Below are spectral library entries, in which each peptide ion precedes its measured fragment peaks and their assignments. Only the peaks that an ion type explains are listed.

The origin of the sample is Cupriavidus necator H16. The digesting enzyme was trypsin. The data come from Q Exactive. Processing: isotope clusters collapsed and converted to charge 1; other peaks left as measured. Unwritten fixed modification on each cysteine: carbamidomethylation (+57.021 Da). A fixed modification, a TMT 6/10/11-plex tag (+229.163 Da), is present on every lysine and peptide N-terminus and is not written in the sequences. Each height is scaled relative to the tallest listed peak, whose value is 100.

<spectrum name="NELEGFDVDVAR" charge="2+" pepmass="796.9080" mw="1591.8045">
<productMz>112.088 120.082 143.119 158.094 171.114 175.120 187.109 215.105 229.131 230.172 246.158 316.220 320.126 344.215 345.227 443.227 445.264 460.252 473.258 558.346 559.322 586.343 715.385 772.406 788.406 878.439 919.473 1007.481 1034.503 1120.566 1231.579 1248.598 1592.815</productMz>
<height>5.81 15.32 6.98 10.62 3.57 50.00 5.33 3.63 9.61 60.16 6.35 6.06 3.87 12.38 50.24 2.78 11.25 3.23 25.73 2.71 32.15 14.31 18.85 12.95 4.60 11.70 5.18 6.11 25.02 7.48 3.29 29.10 100.00</height>
<label>"Imm-R-NH3" "Imm-F" "VA-CO internal" "y1-NH3" "VA internal" "y1" "DV-CO internal" "DV internal" "y2-NH3" "intact tag" "y2" "a1" "GFD internal" "b1" "y3" "y4-NH3" "a2" "y4" "b2" "a3" "y5" "b3" "b4" "b5" "precursor-NH3++" "y8" "b6" "y9" "b7" "y10" "b9-NH3" "b9" "precursor"</label>
</spectrum>
ID confidence: high, 99%

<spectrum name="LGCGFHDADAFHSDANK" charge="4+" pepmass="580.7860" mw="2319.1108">
<productMz>110.072 120.082 133.044 230.172 343.256 376.278 490.322 560.309 561.358 617.329 882.470 900.472 1016.487 1202.551 1273.588</productMz>
<height>100.00 32.69 6.38 57.81 7.94 33.84 10.73 4.70 13.57 14.53 5.24 8.78 21.05 43.04 17.22</height>
<label>"Imm-H" "Imm-F" "Imm-C(cam)" "intact tag" "b1" "y1" "y2" "b3" "y3" "b4" "y6-H2O" "y6" "b7" "b9" "b10"</label>
</spectrum>
ID confidence: high, 99%

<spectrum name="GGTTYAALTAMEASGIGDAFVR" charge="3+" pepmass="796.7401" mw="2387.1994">
<productMz>102.056 104.054 112.088 120.082 136.077 145.062 155.082 158.093 173.093 175.091 175.120 203.086 219.114 230.172 244.094 257.162 261.093 274.188 421.259 445.263 492.295 528.301 607.322 664.343 681.377 691.365 709.374 777.427 780.412 823.453 834.449 851.449 921.480 964.535 992.519 1047.572 1065.585 1118.608 1121.559 1252.599 1323.638 1424.685</productMz>
<height>4.53 10.88 3.37 24.07 27.20 4.27 4.02 6.31 3.98 4.32 34.38 3.63 3.52 24.21 4.98 5.76 8.64 4.18 6.00 3.54 39.77 3.85 5.02 21.44 5.34 10.85 46.46 9.81 100.00 4.24 24.39 96.29 24.37 22.67 22.72 44.63 18.60 30.40 14.65 12.95 6.03 4.35</height>
<label>"Imm-E" "Imm-M" "Imm-R-NH3" "Imm-F" "Imm-Y" "SG internal" "TA-H2O internal" "y1-NH3" "TA internal" "AM-CO internal" "y1" "AM internal" "AF internal" "intact tag" "GDA internal" "y2-NH3" "ME internal" "y2" "y3" "b3" "y4" "b4-H2O" "y5" "y6" "a5" "b5-H2O" "b5" "y7" "b6" "a7" "y8" "b7" "y9" "b8" "y10" "b9-H2O" "b9" "b10-H2O" "y11" "y12" "y13" "y14"</label>
</spectrum>
ID confidence: high, 99%

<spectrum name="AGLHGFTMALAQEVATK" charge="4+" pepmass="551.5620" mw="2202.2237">
<productMz>101.072 102.056 110.072 120.082 185.129 200.104 230.115 230.171 240.099 258.110 329.147 358.230 376.278 443.319 471.316 477.326 530.353 548.363 580.380 608.374 647.431 665.397 776.472 784.470 812.465 885.518 895.503 913.513 1016.559 1026.544 1044.553 1087.597 1097.583 1115.591 1200.678 1228.675 1299.713 1427.767</productMz>
<height>8.03 8.63 6.06 7.40 2.20 5.52 1.91 13.15 2.69 5.45 1.91 1.90 26.46 1.91 7.93 30.98 7.97 41.09 3.16 13.79 10.26 21.80 4.32 9.27 19.26 3.90 58.01 42.99 9.20 23.10 35.42 4.82 9.83 100.00 7.10 23.45 8.86 2.22</height>
<label>"Imm-Q" "Imm-E" "Imm-H" "Imm-F" "AL internal" "AQ internal" "QE-CO internal" "intact tag" "QE-H2O internal" "QE internal" "AQE internal" "b2" "y1" "a3" "b3" "y2" "y3-H2O" "y3" "a4" "b4" "y4" "b5" "y5" "a6" "b6" "a7" "b7-H2O" "b7" "a8" "b8-H2O" "b8" "a9" "b9-H2O" "b9" "a10" "b10" "b11" "b12"</label>
</spectrum>
ID confidence: high, 99%

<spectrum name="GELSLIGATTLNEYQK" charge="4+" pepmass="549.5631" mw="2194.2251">
<productMz>101.072 102.056 136.077 171.114 187.145 197.130 215.140 226.083 228.135 230.171 244.094 244.159 376.278 388.241 416.236 487.310 501.326 504.336 529.320 588.358 598.342 616.352 667.399 701.442 711.426 729.437 778.430 796.442 842.521 893.462 899.543 910.485 970.578 1023.569 1154.667</productMz>
<height>10.03 9.56 72.75 7.12 8.57 15.44 4.75 4.87 6.36 33.91 10.27 5.09 76.46 6.34 22.96 24.02 8.63 70.70 24.11 12.45 58.06 100.00 41.19 20.57 20.48 82.81 6.31 15.89 19.82 4.80 20.52 25.39 7.69 6.79 5.34</height>
<label>"Imm-Q" "Imm-E" "Imm-Y" "IG internal" "TL-CO internal" "TL-H2O internal" "TL internal" "NE-H2O internal" "LN internal" "intact tag" "NE internal" "y2-NH3++" "y1" "a2" "b2" "y2-NH3" "a3" "y2" "b3" "a4" "b4-H2O" "b4" "y3" "a5" "b5-H2O" "b5" "y4-H2O" "y4" "b6" "y5-NH3" "b7" "y5" "b8" "y6" "b10-H2O"</label>
</spectrum>
ID confidence: high, 99%